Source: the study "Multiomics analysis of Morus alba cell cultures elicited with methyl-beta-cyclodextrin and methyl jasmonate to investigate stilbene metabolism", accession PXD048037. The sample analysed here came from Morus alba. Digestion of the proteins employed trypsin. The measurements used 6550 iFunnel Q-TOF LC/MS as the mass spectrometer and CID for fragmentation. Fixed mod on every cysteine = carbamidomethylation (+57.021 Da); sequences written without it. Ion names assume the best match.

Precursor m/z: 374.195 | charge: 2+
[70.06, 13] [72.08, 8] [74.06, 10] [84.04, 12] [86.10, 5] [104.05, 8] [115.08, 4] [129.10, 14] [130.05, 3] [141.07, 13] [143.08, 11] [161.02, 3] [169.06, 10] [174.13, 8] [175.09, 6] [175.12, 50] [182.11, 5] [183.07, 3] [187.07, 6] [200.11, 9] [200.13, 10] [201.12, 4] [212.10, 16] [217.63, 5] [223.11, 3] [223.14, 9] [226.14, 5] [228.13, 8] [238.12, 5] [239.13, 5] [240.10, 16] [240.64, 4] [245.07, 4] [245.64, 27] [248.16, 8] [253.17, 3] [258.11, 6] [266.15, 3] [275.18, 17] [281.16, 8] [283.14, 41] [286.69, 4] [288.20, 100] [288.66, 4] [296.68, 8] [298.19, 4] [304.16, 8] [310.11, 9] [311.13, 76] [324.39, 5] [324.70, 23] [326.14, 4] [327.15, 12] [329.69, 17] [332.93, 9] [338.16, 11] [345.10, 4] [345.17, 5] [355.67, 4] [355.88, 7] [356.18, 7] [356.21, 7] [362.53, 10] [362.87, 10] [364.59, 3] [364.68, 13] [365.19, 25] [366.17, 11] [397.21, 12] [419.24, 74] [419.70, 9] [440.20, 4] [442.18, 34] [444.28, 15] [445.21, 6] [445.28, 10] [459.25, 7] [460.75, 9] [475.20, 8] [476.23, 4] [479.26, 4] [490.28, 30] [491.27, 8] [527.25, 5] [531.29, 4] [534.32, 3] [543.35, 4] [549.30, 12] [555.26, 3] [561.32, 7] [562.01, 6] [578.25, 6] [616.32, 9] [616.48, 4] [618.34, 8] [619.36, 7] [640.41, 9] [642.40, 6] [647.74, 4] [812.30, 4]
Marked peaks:
175.12,y1
288.20,y2
419.24,y3
490.28,y4
245.64,y4++
561.32,y5
281.16,y5++
618.34,y6
187.07,b2
258.11,b3
169.06,b2-H2O
240.10,b3-H2O
311.13,b4-H2O
442.18,b5-H2O
555.26,b6-H2O
365.19,prec-H2O++
143.08,internal-AA
84.04,immonium E-H2O
86.10,immonium L/I
104.05,immonium M
Candidate sequences:
1. EGAAMIR, very high, 99%
Formula: C30H54N10O10S
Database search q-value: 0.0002
Source protein: pyridoxal 5'-phosphate synthase (glutamine hydrolyzing) (L484_022003, W9RXB1)
Position in protein: 158-164
Order not fixed by the main ion series: none